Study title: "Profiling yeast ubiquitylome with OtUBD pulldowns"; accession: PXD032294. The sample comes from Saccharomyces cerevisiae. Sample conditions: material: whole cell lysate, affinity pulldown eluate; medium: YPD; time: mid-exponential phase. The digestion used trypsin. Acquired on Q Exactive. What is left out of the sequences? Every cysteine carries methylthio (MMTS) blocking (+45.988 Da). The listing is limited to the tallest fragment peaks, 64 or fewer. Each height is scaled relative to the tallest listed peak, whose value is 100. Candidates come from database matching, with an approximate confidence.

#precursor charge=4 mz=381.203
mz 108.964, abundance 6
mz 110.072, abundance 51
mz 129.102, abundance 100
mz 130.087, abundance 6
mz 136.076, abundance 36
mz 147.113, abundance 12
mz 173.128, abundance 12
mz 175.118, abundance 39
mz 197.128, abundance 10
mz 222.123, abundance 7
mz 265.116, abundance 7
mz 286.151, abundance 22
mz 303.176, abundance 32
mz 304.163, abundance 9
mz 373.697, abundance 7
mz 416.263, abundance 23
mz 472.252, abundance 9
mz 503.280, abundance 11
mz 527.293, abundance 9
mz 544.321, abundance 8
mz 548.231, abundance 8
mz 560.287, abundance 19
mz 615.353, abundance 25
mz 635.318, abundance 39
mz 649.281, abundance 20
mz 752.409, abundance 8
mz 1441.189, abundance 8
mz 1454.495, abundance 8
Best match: QKQEQQHAQLQR (99%)
Mods: none | Calculated mass: 1520.7808 Da | Intensity explained: 43% | Backbone bonds with an ion: 6 of 11 | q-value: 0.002 | Protein: Epsin-2 (ENT2, Q05785) | Species: Saccharomyces cerevisiae | Order taken from the database: Q1-Q6
Peaks accounted for: 110.072: imm(H), 175.118: y1, 286.151: y2-NH3, 303.176: y2, 416.263: y3, 527.293: y4-NH3, 544.321: y4, 560.287: y9-H2O++, 615.353: y5, 752.409: y6